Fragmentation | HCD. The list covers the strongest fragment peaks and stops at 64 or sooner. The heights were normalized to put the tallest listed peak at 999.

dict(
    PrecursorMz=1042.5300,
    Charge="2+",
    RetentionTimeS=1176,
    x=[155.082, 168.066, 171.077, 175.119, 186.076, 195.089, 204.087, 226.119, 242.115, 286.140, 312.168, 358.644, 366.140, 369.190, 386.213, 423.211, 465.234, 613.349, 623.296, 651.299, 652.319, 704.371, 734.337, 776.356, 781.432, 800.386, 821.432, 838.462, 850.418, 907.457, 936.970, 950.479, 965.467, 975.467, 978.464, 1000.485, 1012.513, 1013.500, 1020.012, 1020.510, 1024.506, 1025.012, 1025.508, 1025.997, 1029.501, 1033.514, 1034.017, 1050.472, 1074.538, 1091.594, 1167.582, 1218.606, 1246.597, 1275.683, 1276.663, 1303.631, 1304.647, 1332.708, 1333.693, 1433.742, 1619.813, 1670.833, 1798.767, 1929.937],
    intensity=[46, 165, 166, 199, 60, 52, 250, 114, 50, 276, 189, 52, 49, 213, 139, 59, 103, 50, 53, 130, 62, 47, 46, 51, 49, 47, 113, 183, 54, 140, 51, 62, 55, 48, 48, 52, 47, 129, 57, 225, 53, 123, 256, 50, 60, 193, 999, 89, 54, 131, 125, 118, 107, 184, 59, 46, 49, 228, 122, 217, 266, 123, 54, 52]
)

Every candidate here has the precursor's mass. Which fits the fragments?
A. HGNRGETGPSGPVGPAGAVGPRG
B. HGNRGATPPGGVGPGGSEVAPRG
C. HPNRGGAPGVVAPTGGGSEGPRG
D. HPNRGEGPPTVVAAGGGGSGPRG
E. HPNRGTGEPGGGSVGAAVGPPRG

The answer is A, HGNRGETGPSGPVGPAGAVGPRG.

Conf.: 0.99
What each peak is:
155.082,int(GP)
195.089,b(2)
226.119,int(GPA)
242.115,int(GPS)
312.168,y(3)-NH3
369.190,y(4)-NH3
386.213,y(4)
465.234,b(4)
613.349,y(7)
651.299,b(6)
652.319,b(14)^2
734.337,b(7)-H2O
781.432,y(9)
800.386,b(18)^2
821.432,y(10)-NH3
838.462,y(10)
936.970,y(21)-NH3^2
965.467,y(22)-NH3^2
1033.514,prec-H2O^2
1034.017,prec-NH3^2
1050.472,b(11)
1091.594,y(13)
1218.606,a(13)
1246.597,b(13)
1275.683,y(15)
1303.631,b(14)
1332.708,y(16)
1433.742,y(17)
1619.813,y(19)
1929.937,y(22)-NH3